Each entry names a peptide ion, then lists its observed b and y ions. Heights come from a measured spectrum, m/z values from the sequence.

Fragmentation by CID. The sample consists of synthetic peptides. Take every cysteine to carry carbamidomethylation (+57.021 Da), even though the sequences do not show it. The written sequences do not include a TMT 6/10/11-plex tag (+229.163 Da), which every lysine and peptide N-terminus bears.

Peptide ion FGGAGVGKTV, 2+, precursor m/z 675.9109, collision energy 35
974.583 : 84% = y9
917.562 : 27% = y8
860.540 : 20% = y7
789.503 : 55% = y6
775.430 : 15% = b7
732.482 : 17% = y5
718.409 : 36% = b6
633.413 : 69% = y4
619.340 : 36% = b5
617.371 : 86% = b9^2
576.392 : 22% = y3
566.848 : 100% = b8^2
562.319 : 33% = b4
491.282 : 24% = b3
487.795 : 2% = y9^2
459.285 : 4% = y8^2
434.260 : 23% = b2
377.239 : 37% = b1

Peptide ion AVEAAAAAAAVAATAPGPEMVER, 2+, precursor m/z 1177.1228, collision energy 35
1953.970 : 8% = y21
1824.927 : 6% = y20
1753.890 : 7% = y19
1682.853 : 16% = y18
1611.816 : 20% = y17
1593.880 : 1% = b17
1540.779 : 32% = y16
1536.858 : 1% = b16
1469.742 : 27% = y15
1439.806 : 2% = b15
1398.705 : 25% = y14
1368.768 : 17% = b14
1327.667 : 25% = y13
1267.721 : 30% = b13
1228.599 : 36% = y12
1196.684 : 31% = b12
1157.562 : 34% = y11
1125.646 : 36% = b11
1086.525 : 31% = y10
1027.023 : 13% = y22^2
1026.578 : 46% = b10
985.477 : 40% = y9
955.541 : 35% = b9
914.440 : 100% = y8
884.504 : 35% = b8
877.449 : 2% = y19^2
817.387 : 8% = y7
813.467 : 33% = b7
770.893 : 2% = y16^2
760.366 : 6% = y6
742.430 : 19% = b6
735.375 : 2% = y15^2
671.393 : 13% = b5
614.803 : 2% = y12^2
600.355 : 18% = b4
534.270 : 2% = y4
529.318 : 9% = b3
400.276 : 2% = b2

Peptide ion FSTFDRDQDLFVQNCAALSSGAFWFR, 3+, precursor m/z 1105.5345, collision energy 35
1973.969 : 17% = y17
1942.950 : 1% = b14
1860.885 : 3% = y16
1828.907 : 1% = b13
1713.817 : 5% = y15
1700.848 : 9% = b12
1614.748 : 12% = y14
1601.780 : 6% = b11
1497.208 : 7% = b24^2
1486.690 : 20% = y13
1469.682 : 21% = y25^2
1454.711 : 8% = b10
1426.167 : 4% = y24^2
1404.168 : 11% = b23^2
1375.643 : 7% = y23^2
1372.647 : 14% = y12
1341.627 : 12% = b9
1330.634 : 7% = b22^2
1302.108 : 4% = y22^2
1295.116 : 9% = b21^2
1266.605 : 1% = b20^2
1244.595 : 48% = y21^2
1226.600 : 4% = b8
1223.089 : 10% = b19^2
1212.616 : 26% = y11
1179.573 : 32% = b18^2
1166.544 : 4% = y20^2
1141.579 : 26% = y10
1123.031 : 26% = b17^2
1098.542 : 1% = b7
1087.512 : 20% = b16^2
1070.542 : 30% = y9
1051.994 : 27% = b15^2
1045.002 : 1% = y18^2
987.488 : 2% = y17^2
983.515 : 3% = b6
971.978 : 25% = b14^2
957.458 : 39% = y8
930.946 : 3% = y16^2
914.957 : 25% = b13^2
870.426 : 16% = y7
857.412 : 2% = y15^2
850.928 : 33% = b12^2
827.414 : 39% = b5
807.878 : 2% = y14^2
801.393 : 37% = b11^2
783.394 : 10% = y6
727.859 : 18% = b10^2
726.372 : 3% = y5
712.387 : 3% = b4
686.827 : 2% = y12^2
671.317 : 100% = b9^2
655.335 : 6% = y4
613.804 : 3% = b8^2
565.318 : 3% = b3
549.775 : 31% = b7^2
508.267 : 4% = y3
492.261 : 5% = b6^2
464.271 : 3% = b2
377.239 : 4% = b1

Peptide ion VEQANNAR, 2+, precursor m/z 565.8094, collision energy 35
956.500 : 49% = b7
885.463 : 33% = b6
802.380 : 82% = y7
771.420 : 30% = b5
673.338 : 61% = y6
657.377 : 34% = b4
586.340 : 34% = b3
545.279 : 25% = y5
474.242 : 8% = y4
458.281 : 100% = b2
360.199 : 6% = y3
329.239 : 40% = b1
246.156 : 7% = y2
175.119 : 18% = y1

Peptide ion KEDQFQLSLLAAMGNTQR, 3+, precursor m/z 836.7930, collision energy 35
1677.874 : 5% = y15
1660.967 : 2% = b10
1547.883 : 1% = b9
1434.799 : 1% = b8
1402.747 : 2% = y13
1347.767 : 2% = b7
1274.688 : 10% = y12
1234.683 : 5% = b6
1167.630 : 10% = b17^2
1161.604 : 30% = y11
1106.625 : 6% = b5
1103.601 : 4% = b16^2
1074.572 : 16% = y10
1053.077 : 8% = b15^2
996.055 : 18% = b14^2
967.545 : 25% = b13^2
961.488 : 55% = y9
959.556 : 6% = b4
902.024 : 74% = b12^2
896.954 : 1% = y16^2
866.506 : 89% = b11^2
848.404 : 65% = y8
830.987 : 1% = b10^2
777.367 : 56% = y7
775.411 : 19% = y14^2
774.445 : 100% = b9^2
717.903 : 91% = b8^2
716.471 : 8% = b2
706.330 : 39% = y6
701.877 : 5% = y13^2
674.387 : 41% = b7^2
617.845 : 85% = b6^2
587.428 : 6% = b1
575.290 : 40% = y5
553.816 : 18% = b5^2
518.268 : 6% = y4
481.248 : 2% = y9^2
480.282 : 8% = b4^2
416.252 : 45% = b3^2
404.225 : 2% = y3
358.739 : 5% = b2^2
303.178 : 2% = y2
294.218 : 1% = b1^2
288.148 : 1% = y5^2

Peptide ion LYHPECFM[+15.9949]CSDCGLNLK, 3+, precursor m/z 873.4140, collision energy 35
1589.732 : 35% = y11
1570.669 : 27% = b10
1323.606 : 8% = b8
1295.629 : 12% = y9
1176.571 : 18% = b7
1138.494 : 2% = y16^2
1135.598 : 22% = y8
1121.983 : 35% = b16^2
1065.441 : 25% = b15^2
1056.962 : 8% = y15^2
1048.566 : 30% = y7
1029.503 : 18% = b6
1008.420 : 45% = b14^2
988.433 : 50% = y14^2
951.878 : 18% = b13^2
939.906 : 5% = y13^2
933.539 : 50% = y6
923.367 : 25% = b12^2
843.352 : 100% = b11^2
795.370 : 25% = y11^2
785.838 : 22% = b10^2
773.508 : 88% = y5
742.322 : 30% = b9^2
740.429 : 20% = b4
721.836 : 12% = y10^2
716.487 : 30% = y4
662.307 : 35% = b8^2
648.318 : 8% = y9^2
643.377 : 100% = b3
603.403 : 52% = y3
588.789 : 15% = b7^2
568.303 : 5% = y8^2
524.787 : 2% = y7^2
515.255 : 27% = b6^2
506.318 : 22% = b2
489.360 : 27% = y2
467.273 : 5% = y6^2
435.240 : 15% = b5^2
387.258 : 5% = y5^2
376.276 : 75% = y1
370.718 : 2% = b4^2
358.747 : 10% = y4^2
343.254 : 30% = b1
302.205 : 2% = y3^2

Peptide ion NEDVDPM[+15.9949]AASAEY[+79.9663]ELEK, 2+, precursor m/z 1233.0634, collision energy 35
1992.871 : 1% = y15
1877.844 : 3% = y14
1778.776 : 3% = y13
1663.749 : 39% = y12
1566.696 : 7% = y11
1475.652 : 2% = b12
1419.661 : 3% = y10
1348.624 : 5% = y9
1277.586 : 8% = y8
1275.572 : 2% = b10
1190.554 : 6% = y7
1188.540 : 6% = b9
1119.517 : 2% = y6
1117.503 : 4% = b8
1046.466 : 2% = b7
990.475 : 3% = y5
802.378 : 100% = b5
687.351 : 7% = b4
618.402 : 3% = y3
588.283 : 22% = b3
505.318 : 1% = y2
473.256 : 4% = b2
376.276 : 2% = y1

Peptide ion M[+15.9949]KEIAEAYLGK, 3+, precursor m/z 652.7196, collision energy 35
1410.770 : 1% = b8
1247.707 : 2% = b7
1176.670 : 2% = b6
1093.646 : 3% = y8
1047.627 : 2% = b5
980.561 : 8% = y7
976.590 : 3% = b4
909.524 : 8% = y6
863.506 : 5% = b3
790.477 : 29% = y10^2
780.482 : 25% = y5
762.431 : 82% = b9^2
734.464 : 13% = b2
709.445 : 37% = y4
705.889 : 100% = b8^2
624.357 : 99% = b7^2
588.839 : 61% = b6^2
547.326 : 13% = y8^2
546.381 : 56% = y3
524.317 : 13% = b5^2
490.784 : 10% = y7^2
488.799 : 10% = b4^2
455.266 : 3% = y6^2
433.297 : 95% = y2
432.257 : 20% = b3^2
377.206 : 18% = b1
376.276 : 53% = y1
367.735 : 2% = b2^2
273.694 : 2% = y3^2

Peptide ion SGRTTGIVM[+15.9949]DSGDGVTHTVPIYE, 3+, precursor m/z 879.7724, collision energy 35
1522.737 : 4% = b13
1374.654 : 4% = y13
1287.622 : 1% = y12
1263.656 : 5% = b10
1164.097 : 7% = b21^2
1132.547 : 2% = y21^2
1115.573 : 7% = y10
1059.028 : 100% = b19^2
1009.494 : 19% = b18^2
1001.594 : 4% = b8
959.483 : 13% = y8
924.938 : 1% = y17^2
890.441 : 5% = b16^2
868.396 : 2% = y16^2
858.436 : 32% = y7
839.917 : 11% = b15^2
818.862 : 1% = y15^2
790.383 : 3% = b14^2
789.442 : 2% = b6
761.872 : 25% = b13^2
732.420 : 4% = b5
687.830 : 1% = y13^2
675.848 : 2% = b11^2
632.332 : 16% = b10^2
631.372 : 2% = b4
620.329 : 4% = y5
574.818 : 2% = b9^2
521.261 : 34% = y4
501.301 : 1% = b8^2
374.224 : 5% = b2
311.124 : 11% = y2

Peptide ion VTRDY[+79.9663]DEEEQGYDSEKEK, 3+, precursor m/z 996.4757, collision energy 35
1928.949 : 1% = y12
1909.769 : 10% = b13
1794.742 : 1% = b12
1631.679 : 1% = b11
1574.657 : 2% = b10
1446.599 : 8% = b9
1413.763 : 3% = y8
1356.741 : 3% = y7
1330.094 : 3% = y17^2
1317.556 : 8% = b8
1306.576 : 14% = b17^2
1279.570 : 2% = y16^2
1242.054 : 8% = b16^2
1201.520 : 5% = y15^2
1193.678 : 13% = y6
1188.514 : 8% = b7
1144.006 : 15% = y14^2
1078.651 : 23% = y5
1063.425 : 3% = b15^2
1059.471 : 31% = b6
1022.492 : 2% = y13^2
964.978 : 100% = y12^2
955.388 : 69% = b13^2
944.444 : 22% = b5
900.457 : 15% = y11^2
897.875 : 11% = b12^2
862.576 : 10% = y3
835.935 : 17% = y10^2
816.343 : 9% = b11^2
787.832 : 7% = b10^2
771.414 : 9% = y9^2
723.803 : 3% = b9^2
707.385 : 8% = y8^2
701.414 : 12% = b4
678.874 : 5% = y7^2
659.282 : 5% = b8^2
597.343 : 5% = y6^2
594.760 : 2% = b7^2
586.387 : 6% = b3
539.829 : 74% = y5^2
530.239 : 11% = b6^2
505.318 : 6% = y2
496.313 : 3% = y4^2
472.726 : 1% = b5^2
431.792 : 8% = y3^2
430.286 : 2% = b2
376.276 : 13% = y1
329.239 : 1% = b1

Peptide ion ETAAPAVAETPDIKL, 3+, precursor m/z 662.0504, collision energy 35
1170.620 : 14% = b10
1115.651 : 2% = y8
1069.573 : 6% = b9
1044.614 : 5% = y7
940.530 : 16% = b8
927.025 : 3% = b14^2
915.571 : 33% = y6
869.493 : 33% = b7
814.524 : 100% = y5
813.469 : 8% = y14^2
770.425 : 25% = b6
762.945 : 3% = y13^2
727.427 : 5% = y12^2
717.471 : 9% = y4
699.387 : 3% = b5
691.908 : 5% = y11^2
643.382 : 39% = y10^2
607.863 : 5% = y9^2
602.335 : 28% = b4
558.329 : 6% = y8^2
531.298 : 44% = b3
522.811 : 6% = y7^2
489.360 : 33% = y2
460.260 : 19% = b2
458.289 : 33% = y6^2
407.765 : 31% = y5^2
359.213 : 3% = b1
301.726 : 5% = y3^2